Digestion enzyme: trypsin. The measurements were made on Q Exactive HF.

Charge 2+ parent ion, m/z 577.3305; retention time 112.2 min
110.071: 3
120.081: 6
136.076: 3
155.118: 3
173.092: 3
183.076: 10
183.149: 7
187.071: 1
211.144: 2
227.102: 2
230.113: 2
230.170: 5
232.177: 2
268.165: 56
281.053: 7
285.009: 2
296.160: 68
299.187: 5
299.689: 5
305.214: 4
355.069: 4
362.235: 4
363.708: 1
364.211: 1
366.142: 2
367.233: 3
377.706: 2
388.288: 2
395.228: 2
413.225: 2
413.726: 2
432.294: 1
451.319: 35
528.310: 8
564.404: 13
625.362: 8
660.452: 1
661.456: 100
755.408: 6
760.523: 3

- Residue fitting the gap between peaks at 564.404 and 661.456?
  The observed gap, 97.052, agrees with the residue mass of proline (P), 97.053.

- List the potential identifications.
  [+42.0106]-AS[+79.9663]IVPLK[+304.2071], 99%

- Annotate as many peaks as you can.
  661.456 (y3), 296.160 (b3-H3PO4), 451.319 (y1), 564.404 (y2), 183.076 (b2-H3PO4), 183.149 (internal-PL-CO), 281.053 (b2), 305.214 (whole tag), 760.523 (y4), 395.228 (b4-H3PO4), 211.144 (internal-PL), 366.142 (a3)